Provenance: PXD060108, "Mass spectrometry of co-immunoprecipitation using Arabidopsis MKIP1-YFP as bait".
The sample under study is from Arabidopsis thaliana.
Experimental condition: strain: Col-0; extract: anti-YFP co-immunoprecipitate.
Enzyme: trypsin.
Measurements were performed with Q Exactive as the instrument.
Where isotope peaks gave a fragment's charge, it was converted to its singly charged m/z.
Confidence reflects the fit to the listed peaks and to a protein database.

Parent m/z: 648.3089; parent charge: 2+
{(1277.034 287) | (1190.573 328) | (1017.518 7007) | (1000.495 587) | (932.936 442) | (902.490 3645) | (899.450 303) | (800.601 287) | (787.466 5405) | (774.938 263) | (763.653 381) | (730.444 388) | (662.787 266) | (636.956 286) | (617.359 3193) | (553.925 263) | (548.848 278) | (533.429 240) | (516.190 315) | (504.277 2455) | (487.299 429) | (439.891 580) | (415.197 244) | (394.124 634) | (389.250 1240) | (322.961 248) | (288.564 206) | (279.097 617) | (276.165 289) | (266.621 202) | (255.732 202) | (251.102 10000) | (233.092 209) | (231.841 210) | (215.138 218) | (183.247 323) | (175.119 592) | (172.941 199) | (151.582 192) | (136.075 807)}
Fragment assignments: 175.119 -> y1, 276.165 -> y2, 389.250 -> y3, 504.277 -> y4, 617.359 -> y5, 730.444 -> y6, 787.466 -> y7, 902.490 -> y8, 1017.518 -> y9, 279.097 -> b2, 394.124 -> b3, 1000.495 -> y9-NH3, 251.102 -> a2, 215.138 -> int. IT, 136.075 -> imm Y
Best hit: DYDDGLIDITR - high, 99%
Chemical formula: C55H86N14O22; Explained intensity: 84%; Cleavages seen: 9 of 10; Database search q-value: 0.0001; Neutral mass: 1294.603 Da